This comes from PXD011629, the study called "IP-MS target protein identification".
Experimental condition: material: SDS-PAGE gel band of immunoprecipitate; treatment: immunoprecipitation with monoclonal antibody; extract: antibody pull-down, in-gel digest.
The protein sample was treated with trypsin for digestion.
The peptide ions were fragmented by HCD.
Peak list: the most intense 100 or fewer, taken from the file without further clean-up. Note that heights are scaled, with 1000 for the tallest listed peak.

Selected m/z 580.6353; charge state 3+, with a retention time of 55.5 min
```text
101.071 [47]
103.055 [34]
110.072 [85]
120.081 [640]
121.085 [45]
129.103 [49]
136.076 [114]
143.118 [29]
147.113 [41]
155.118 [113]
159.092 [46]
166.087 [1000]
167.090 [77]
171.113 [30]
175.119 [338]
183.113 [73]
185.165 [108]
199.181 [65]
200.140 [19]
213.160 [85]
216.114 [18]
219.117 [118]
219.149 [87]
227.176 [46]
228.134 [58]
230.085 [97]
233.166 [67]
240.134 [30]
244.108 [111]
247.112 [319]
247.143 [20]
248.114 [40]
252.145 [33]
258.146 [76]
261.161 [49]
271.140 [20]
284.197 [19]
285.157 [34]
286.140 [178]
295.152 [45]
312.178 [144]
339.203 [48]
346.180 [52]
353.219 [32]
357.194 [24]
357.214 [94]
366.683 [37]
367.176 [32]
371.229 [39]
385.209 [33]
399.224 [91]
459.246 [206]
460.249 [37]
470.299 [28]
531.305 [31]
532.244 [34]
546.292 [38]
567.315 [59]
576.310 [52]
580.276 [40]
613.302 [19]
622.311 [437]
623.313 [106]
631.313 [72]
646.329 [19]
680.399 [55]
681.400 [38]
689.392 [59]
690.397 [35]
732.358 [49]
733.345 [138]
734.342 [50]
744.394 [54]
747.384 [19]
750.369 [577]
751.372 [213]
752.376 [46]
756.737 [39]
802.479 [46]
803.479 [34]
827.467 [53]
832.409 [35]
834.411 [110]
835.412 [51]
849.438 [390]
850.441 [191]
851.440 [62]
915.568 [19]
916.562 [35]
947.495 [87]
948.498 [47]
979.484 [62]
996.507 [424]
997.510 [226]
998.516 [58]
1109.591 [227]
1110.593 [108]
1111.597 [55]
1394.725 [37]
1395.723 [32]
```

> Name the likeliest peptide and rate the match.
1) VM(ox)VN(deam)GILFVQYFHR	confident

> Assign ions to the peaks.
101.071 immonium Q | 110.072 immonium H | 120.081 immonium F | 121.085 immonium F isotope | 136.076 immonium Y | 143.118 GI-CO internal | 171.113 GI internal | 175.119 y1+ | 183.113 b2-CH4SO+ | 199.181 IL-CO internal | 200.140 VQ-CO internal | 219.117 a2+ | 219.149 FV-CO internal | 227.176 IL internal | 228.134 VQ internal | 233.166 LF-CO internal | 247.112 b2+ | 247.143 FV internal | 248.114 b2+ isotope | 261.161 LF internal | 284.197 GIL internal | 286.140 N(deam)GI internal | 295.152 y2-NH3+ | 312.178 y2+ | 346.180 b3+ | 367.176 y5-NH3++ | 385.209 VN(deam)GI internal | 399.224 N(deam)GIL internal | 459.246 y3+ | 460.249 y3+ isotope | 567.315 b6-CH4SO+ | 613.302 b6-H2O+ | 622.311 y4+ | 623.313 y4+ isotope | 631.313 b6+ | 680.399 b7-CH4SO+ | 681.400 b7-CH4SO+ isotope | 733.345 y5-NH3+ | 734.342 y5-NH3+ isotope | 744.394 b7+ | 750.369 y5+ | 751.372 y5+ isotope | 752.376 y5+ 2nd isotope | 827.467 b8-CH4SO+ | 832.409 y6-NH3+ | 849.438 y6+ | 850.441 y6+ isotope | 851.440 y6+ 2nd isotope | 979.484 y7-NH3+ | 996.507 y7+ | 997.510 y7+ isotope | 998.516 y7+ 2nd isotope | 1109.591 y8+ | 1110.593 y8+ isotope | 1111.597 y8+ 2nd isotope | 1394.725 y11+ | 1395.723 y11+ isotope

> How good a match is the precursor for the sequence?
With a calculated m/z of 580.6361, the error comes to -1.4 ppm.

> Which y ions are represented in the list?
y1, y2, y3, y4, y5, y6, y7, y8 and y11.